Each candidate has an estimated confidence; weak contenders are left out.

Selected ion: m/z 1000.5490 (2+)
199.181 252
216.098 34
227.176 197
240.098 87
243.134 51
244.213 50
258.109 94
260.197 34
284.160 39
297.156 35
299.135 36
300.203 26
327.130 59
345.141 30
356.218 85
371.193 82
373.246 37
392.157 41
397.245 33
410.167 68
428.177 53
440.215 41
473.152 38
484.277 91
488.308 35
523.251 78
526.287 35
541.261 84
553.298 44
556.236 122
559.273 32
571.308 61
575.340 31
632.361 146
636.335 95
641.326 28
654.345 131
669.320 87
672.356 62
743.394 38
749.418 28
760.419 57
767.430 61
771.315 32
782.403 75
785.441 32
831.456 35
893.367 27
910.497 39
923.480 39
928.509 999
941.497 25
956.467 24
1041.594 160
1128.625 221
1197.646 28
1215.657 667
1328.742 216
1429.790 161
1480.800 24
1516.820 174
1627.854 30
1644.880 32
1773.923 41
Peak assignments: 260.20 [y2] | 488.31 [y4] | 575.34 [y5] | 632.36 [y6] | 760.42 [y7] | 831.46 [y8] | 928.51 [y9] | 1041.59 [y10] | 1128.63 [y11] | 1215.66 [y12] | 1328.74 [y13] | 1429.79 [y14] | 1516.82 [y15] | 1644.88 [y16] | 1773.92 [y17] | 227.18 [b2] | 356.22 [b3] | 484.28 [b4] | 571.31 [b5] | 672.36 [b6] | 785.44 [b7] | 743.39 [y7-NH3] | 910.50 [y9-H2O] | 1197.65 [y12-H2O] | 1627.85 [y16-NH3] | 553.30 [b5-H2O] | 654.35 [b6-H2O] | 767.43 [b7-H2O] | 941.50 [b9-H2O] | 199.18 [a2] | 216.10 [int QS] | 240.10 [int EQ-H2O] | 243.13 [int IE] | 258.11 [int EQ] | 297.16 [int PAQ] | 327.13 [int EQS-H2O] | 345.14 [int EQS] | 371.19 [int IEQ] | 556.24 [int PAQGSD]
Candidates, best first:
1. IIEQSTISSLPAQGSDIIK, probability 0.99
Calculated mass: 1999.0837 Da; Precursor mass error: -0.1 ppm; Share of listed intensity explained: 81%; Neutral mass: 1999.083 Da

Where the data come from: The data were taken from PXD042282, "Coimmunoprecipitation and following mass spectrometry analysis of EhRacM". The sample analysed here came from Entamoeba histolytica HM-1:IMSS. Sample conditions: strain: HM-1:IMSS; material: trophozoites; genotype: empty vector (pEhEx-HA mock); treatment: DSP crosslinking; medium: BIS medium; extract: anti-HA co-immunoprecipitation eluate. Proteolysis: trypsin. Instrument for these spectra: Orbitrap Fusion Lumos.